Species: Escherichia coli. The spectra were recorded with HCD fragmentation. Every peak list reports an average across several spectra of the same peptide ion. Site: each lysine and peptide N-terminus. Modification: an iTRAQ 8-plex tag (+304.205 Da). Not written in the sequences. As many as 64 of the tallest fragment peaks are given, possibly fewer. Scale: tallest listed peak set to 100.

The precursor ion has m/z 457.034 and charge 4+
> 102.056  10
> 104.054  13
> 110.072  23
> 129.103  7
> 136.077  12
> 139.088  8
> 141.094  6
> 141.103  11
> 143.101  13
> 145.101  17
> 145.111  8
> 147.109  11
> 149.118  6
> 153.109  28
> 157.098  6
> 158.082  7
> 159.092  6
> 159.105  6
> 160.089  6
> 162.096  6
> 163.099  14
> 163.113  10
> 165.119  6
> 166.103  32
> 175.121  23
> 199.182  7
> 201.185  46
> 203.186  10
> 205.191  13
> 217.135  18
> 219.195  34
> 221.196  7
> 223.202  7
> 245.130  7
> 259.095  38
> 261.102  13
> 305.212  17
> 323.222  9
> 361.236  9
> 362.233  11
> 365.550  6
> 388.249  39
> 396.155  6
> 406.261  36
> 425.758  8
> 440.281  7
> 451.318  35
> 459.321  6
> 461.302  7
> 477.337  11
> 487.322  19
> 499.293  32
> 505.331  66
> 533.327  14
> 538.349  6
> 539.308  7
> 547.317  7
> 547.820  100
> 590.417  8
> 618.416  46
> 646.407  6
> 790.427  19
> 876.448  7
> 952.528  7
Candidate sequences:
* TVLIPFENKR (very strong, 99%)
PTMs: only the fixed ones | Elemental formula: C70[13C]14H141N21[15N]2O21 | Share of listed intensity explained: 38% | Bond coverage: 8 of 9 | Source protein: Lon protease (lon, P0A9M0) | Location: 733-742 | Protein's organism: Escherichia coli | Stretches of unproven order: N8-K9
Fragment ions: imm. E = 102.056, y1 = 175.121, cleaved tag = 305.212, y3++ = 361.236, y6+++ = 365.550, b1 = 406.261, y4++ = 425.758, a2 = 477.337, b2-H2O = 487.322, y5++ = 499.293, b2 = 505.331, y6-NH3++ = 539.308, y6++ = 547.820, a3 = 590.417, b3 = 618.416